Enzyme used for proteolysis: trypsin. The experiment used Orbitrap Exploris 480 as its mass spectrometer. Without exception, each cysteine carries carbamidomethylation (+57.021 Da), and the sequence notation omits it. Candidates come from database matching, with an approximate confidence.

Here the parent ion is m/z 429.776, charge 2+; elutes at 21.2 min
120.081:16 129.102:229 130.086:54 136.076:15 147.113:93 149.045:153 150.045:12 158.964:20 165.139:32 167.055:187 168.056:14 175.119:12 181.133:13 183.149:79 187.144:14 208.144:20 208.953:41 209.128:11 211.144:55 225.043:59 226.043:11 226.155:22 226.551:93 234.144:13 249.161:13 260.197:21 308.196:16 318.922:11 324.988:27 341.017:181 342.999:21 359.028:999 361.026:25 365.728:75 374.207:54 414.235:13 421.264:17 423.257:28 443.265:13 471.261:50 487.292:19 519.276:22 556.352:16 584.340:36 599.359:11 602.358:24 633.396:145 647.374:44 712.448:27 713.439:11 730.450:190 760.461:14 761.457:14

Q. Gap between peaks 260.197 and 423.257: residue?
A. The observed gap, 163.060, agrees with the residue mass of tyrosine (Y), 163.063.

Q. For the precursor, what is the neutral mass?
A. The calculation (m/z − 1.00728) × 2 returns 857.537 Da.

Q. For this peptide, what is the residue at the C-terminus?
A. Lysine, K.

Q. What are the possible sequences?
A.
#1 KPPLYLK (probable, 95%)

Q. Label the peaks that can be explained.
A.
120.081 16 n/a
129.102 229 y1-H2O+
130.086 54 y1-NH3+
136.076 15 immonium Y
147.113 93 y1+
149.045 153 n/a
150.045 12 n/a
158.964 20 n/a
165.139 32 n/a
167.055 187 n/a
168.056 14 n/a
175.119 12 n/a
181.133 13 n/a
183.149 79 n/a
187.144 14 n/a
208.144 20 b2-H2O+
208.953 41 n/a
209.128 11 b2-NH3+
211.144 55 n/a
225.043 59 n/a
226.043 11 n/a
226.155 22 b2+
226.551 93 n/a
234.144 13 n/a
249.161 13 n/a
260.197 21 y2+
308.196 16 PPL internal
318.922 11 n/a
324.988 27 n/a
341.017 181 n/a
342.999 21 n/a
359.028 999 n/a
361.026 25 n/a
365.728 75 y6++
374.207 54 PLY internal
414.235 13 n/a
421.264 17 p-NH3++
423.257 28 y3+
443.265 13 n/a
471.261 50 PPLY internal
487.292 19 PLYL internal
519.276 22 n/a
556.352 16 n/a
584.340 36 n/a
599.359 11 b5+
602.358 24 n/a
633.396 145 y5+
647.374 44 n/a
712.448 27 n/a
713.439 11 n/a
730.450 190 y6+
760.461 14 n/a
761.457 14 n/a

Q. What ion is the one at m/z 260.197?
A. The ion y2+ gives the peak at m/z 260.197; it corresponds to the last 2 residues (LK), charge 1+.

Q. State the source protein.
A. Fumarylacetoacetate hydrolase (DAEQUDRAFT_687487, A0A165S4Z1, Daedalea quercina), residues 268 to 274 (other genes whose proteins hold it: 1).

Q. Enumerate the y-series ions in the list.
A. y1, y2, y3, y5 and y6.